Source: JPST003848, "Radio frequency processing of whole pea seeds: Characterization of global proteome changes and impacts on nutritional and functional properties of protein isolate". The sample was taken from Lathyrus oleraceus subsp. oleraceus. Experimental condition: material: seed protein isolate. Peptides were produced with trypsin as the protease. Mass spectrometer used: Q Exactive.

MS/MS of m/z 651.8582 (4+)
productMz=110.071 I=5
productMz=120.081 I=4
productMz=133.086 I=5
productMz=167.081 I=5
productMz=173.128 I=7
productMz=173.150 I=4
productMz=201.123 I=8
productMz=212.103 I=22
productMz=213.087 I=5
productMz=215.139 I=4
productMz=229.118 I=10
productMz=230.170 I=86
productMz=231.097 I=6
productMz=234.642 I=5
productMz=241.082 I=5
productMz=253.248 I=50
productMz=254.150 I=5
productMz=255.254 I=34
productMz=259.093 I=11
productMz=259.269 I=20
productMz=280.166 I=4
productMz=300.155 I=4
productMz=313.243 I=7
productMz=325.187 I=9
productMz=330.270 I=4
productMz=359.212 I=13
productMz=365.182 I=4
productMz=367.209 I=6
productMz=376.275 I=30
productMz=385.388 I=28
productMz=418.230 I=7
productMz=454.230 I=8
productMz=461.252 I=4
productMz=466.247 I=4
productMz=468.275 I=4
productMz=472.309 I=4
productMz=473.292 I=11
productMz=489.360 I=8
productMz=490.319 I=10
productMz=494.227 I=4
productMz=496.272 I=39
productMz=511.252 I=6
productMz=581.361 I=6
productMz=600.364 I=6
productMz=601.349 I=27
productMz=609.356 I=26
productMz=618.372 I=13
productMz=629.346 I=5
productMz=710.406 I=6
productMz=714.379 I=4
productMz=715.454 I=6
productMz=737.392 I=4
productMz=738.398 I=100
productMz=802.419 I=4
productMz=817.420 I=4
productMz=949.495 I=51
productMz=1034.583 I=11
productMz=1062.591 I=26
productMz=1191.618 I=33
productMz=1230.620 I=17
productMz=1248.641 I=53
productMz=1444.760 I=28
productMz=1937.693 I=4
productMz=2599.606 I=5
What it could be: no confident match